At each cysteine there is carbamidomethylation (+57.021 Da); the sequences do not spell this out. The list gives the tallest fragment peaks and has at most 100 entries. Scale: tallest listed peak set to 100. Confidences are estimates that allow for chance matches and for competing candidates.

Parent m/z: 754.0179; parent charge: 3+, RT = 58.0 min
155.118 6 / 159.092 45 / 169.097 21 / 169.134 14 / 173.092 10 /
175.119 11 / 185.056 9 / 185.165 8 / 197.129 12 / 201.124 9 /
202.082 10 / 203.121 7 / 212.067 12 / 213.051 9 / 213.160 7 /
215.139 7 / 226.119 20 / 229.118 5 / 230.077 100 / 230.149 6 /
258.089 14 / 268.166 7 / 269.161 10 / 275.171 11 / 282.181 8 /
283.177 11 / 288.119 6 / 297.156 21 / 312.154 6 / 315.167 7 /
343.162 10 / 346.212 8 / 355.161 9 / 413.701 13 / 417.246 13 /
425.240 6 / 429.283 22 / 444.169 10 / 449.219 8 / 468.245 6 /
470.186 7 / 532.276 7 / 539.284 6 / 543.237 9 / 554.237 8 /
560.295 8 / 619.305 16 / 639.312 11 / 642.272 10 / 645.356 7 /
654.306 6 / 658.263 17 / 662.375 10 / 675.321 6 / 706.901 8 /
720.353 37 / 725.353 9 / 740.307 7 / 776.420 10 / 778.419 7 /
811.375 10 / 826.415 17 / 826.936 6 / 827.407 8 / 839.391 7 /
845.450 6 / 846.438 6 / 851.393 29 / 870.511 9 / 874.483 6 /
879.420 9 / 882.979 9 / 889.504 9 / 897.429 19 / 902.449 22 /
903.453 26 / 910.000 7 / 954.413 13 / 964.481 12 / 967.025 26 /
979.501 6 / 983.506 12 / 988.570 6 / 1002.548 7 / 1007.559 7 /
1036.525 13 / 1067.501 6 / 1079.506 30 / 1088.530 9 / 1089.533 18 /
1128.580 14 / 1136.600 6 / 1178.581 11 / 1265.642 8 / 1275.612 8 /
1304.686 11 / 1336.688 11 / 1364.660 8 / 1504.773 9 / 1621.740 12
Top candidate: DNIPAGAPCWVDLMTSDAAGAK (99%)
Modifications: only the fixed ones; Chemical formula: C96H150N26O33S2; Precursor error: +0.8 ppm; Explained intensity: 42%; Cleavages seen: 14 of 21; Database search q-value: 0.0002; Protein's organism: Frankia alni; Precursor neutral mass: 2259.032 Da; Stretches of unproven order: D1-N2, P4-A7, P8-C9, G20-K22
Labelled peaks: 230.077 is b(2) | 159.092 is W immonium | 720.353 is y(8) | 1079.506 is y(11) | 851.393 is y(9) | 297.156 is PAGA internal | 226.119 is PAG internal | 658.263 is PCWVD internal | 619.305 is y(7) | 417.246 is y(5) | 1621.740 is y(15) | 212.067 is b(2)-H2O | 964.481 is y(10) | 639.312 is b(7) | 275.171 is y(3) | 1178.581 is y(12) | 343.162 is b(3) | 811.375 is y(15)++ | 202.082 is a(2) | 444.169 is PCW internal | 213.051 is b(2)-NH3 | 201.124 is y(2)-NH3 | 543.237 is PCWV internal | 554.237 is PAGAPC internal | 282.181 is IPA internal | 346.212 is y(4) | 1364.660 is y(13) | 315.167 is a(3) | 532.276 is y(6)
Apparently also in the isolation window: ADSAAGPVDLVILGGGSGGYAAALR, 3+, precursor 753.40. Ions: 175.119 is y(1) | 778.419 is y(8) | 897.429 is b(10) | 979.501 is y(11) | 1036.525 is y(12)

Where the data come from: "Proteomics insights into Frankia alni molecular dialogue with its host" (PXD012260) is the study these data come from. Biological source: Frankia alni ACN14a. Experimental condition: strain: ACN14a. Peptides were produced with trypsin as the protease. Instrument of acquisition: Q Exactive.